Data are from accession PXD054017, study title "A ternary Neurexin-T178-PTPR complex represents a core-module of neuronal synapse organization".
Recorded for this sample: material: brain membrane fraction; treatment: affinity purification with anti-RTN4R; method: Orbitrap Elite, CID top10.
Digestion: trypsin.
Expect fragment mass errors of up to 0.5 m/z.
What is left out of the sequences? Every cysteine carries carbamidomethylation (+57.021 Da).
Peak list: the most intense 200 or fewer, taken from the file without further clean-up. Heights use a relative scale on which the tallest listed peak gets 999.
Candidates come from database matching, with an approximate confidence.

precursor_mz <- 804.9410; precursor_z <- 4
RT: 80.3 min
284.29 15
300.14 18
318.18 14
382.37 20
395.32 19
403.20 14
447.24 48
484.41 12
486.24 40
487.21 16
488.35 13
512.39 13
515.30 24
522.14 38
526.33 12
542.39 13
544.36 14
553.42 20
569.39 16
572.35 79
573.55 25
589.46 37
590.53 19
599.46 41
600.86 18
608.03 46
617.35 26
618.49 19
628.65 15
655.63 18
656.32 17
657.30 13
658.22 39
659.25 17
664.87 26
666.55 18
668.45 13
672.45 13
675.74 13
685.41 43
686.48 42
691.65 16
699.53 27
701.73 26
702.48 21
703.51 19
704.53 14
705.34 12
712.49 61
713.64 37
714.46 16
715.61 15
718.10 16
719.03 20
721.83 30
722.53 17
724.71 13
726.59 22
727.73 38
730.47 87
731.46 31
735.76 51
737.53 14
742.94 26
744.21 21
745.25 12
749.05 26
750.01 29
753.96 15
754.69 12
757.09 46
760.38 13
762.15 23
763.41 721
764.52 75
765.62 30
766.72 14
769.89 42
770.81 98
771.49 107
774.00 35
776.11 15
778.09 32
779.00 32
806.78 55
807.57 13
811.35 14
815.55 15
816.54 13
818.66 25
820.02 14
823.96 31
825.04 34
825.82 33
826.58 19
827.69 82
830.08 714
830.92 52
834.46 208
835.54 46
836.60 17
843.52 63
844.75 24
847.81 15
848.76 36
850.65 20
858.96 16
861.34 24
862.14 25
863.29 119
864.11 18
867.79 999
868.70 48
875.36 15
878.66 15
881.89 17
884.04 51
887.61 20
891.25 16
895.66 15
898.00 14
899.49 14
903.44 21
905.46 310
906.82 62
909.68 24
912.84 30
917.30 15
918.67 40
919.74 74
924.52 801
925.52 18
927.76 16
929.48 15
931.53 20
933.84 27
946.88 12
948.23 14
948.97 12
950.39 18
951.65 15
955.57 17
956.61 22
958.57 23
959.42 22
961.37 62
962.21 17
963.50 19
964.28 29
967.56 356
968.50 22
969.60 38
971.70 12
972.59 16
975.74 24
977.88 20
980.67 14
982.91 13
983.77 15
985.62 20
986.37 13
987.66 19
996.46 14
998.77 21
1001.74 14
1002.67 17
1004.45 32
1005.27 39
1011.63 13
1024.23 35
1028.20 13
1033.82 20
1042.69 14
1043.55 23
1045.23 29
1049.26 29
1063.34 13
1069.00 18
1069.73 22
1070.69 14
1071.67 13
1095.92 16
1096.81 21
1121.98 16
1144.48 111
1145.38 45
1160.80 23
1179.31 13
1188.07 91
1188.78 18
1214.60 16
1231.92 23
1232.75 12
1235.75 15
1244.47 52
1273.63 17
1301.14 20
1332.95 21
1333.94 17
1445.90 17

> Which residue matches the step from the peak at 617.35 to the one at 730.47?
The spacing comes out at 113.12. That corresponds to leucine or isoleucine (L/I), residue mass 113.08.

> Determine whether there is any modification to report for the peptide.
No, nothing to report.

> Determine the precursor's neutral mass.
The expression (m/z − 1.00728) × 4 evaluates to 3215.735 Da.

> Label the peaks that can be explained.
- 763.41: y7
- 834.46: y8
- 905.46: y9
- 863.29: y16(2+)
- 1144.48: y21(2+)
- 1188.07: y22(2+)
- 830.08: y23(3+)
- 867.79: y24(3+)
- 924.52: y26(3+)
- 967.56: y27(3+)
- 447.24: b4
- 617.35: b6
- 730.47: b7
- 843.52: b8
- 771.49: b21(3+)
- 486.24: b5-H2O
- 487.21: b5-H2O+i
- 731.46: b7+i
- 764.52: y7+i
- 835.54: y8+i

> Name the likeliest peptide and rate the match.
FGLEGLLLSPTYLSLRELATHAAPLGSYAR - 99%

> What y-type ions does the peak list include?
y7, y8, y9, y16, y21, y22, y23, y24, y26 and y27.

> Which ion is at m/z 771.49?
For m/z 771.49, the assignment is b21(3+): the first 21 residues (FGLEGLLLSPTYLSLRELATH), charge 3+.

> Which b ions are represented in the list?
b4, b6, b7, b8 and b21.

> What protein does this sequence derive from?
Apical junction component 1 homolog (Ajm1, A2AJA9, Mus musculus), residues 768 to 797; it is shared, with other genes numbering 1.